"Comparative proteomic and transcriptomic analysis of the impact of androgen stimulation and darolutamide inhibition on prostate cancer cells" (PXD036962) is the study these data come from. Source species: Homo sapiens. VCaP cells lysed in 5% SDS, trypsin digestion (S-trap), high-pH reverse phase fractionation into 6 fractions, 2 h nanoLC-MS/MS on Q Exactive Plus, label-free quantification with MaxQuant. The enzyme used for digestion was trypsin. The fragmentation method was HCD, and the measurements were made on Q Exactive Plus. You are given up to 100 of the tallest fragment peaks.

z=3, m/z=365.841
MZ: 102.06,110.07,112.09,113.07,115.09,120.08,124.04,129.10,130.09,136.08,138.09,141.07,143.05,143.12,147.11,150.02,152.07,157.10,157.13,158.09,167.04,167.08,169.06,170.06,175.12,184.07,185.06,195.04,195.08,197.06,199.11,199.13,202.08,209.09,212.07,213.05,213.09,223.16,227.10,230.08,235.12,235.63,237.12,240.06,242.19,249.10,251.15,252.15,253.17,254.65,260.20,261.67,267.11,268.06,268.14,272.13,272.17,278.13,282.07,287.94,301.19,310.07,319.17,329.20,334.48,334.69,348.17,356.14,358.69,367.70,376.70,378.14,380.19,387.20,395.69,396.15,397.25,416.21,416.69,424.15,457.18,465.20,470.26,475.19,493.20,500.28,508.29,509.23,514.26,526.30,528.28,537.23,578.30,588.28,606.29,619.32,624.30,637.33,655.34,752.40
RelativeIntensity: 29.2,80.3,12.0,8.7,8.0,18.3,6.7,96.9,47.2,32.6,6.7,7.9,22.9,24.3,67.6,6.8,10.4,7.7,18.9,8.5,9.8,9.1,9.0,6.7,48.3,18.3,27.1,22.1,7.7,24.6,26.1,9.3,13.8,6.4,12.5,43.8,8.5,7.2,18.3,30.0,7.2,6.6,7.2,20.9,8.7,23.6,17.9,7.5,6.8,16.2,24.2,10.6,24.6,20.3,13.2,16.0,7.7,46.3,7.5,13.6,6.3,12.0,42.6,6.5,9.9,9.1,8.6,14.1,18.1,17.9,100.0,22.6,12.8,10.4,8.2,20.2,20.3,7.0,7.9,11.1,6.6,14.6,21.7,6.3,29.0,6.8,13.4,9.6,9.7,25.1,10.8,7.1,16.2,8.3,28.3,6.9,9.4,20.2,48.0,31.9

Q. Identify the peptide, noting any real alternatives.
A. {"NDNPEEHLK": "99%"}

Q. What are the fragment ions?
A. 147.11 is y1, 260.20 is y2, 397.25 is y3, 199.13 is y3(2+), 526.30 is y4, 655.34 is y5, 752.40 is y6, 376.70 is y6(2+), 230.08 is b2, 129.10 is y1-H2O, 130.09 is y1-NH3, 242.19 is y2-H2O, 508.29 is y4-H2O, 254.65 is y4-H2O(2+), 637.33 is y5-H2O, 319.17 is y5-H2O(2+), 367.70 is y6-H2O(2+), 212.07 is b2-H2O, 213.05 is b2-NH3, 424.15 is b4-NH3, 202.08 is a2, 356.14 is internal PEE, 378.14 is internal EEH-H2O, 380.19 is internal EHL, 396.15 is internal EEH, 493.20 is internal PEEH, 509.23 is internal EEHL, 606.29 is internal PEEHL, 102.06 is Imm-E, 110.07 is Imm-H

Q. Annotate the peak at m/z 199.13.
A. m/z 199.13 represents y3(2+), namely the last 3 residues (HLK), charge 2+.

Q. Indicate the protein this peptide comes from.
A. Transport and Golgi organization protein 1 homolog (MIA3, Q5JRA6), residues 855 to 863.

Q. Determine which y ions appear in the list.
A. y1, y2, y3, y4, y5 and y6.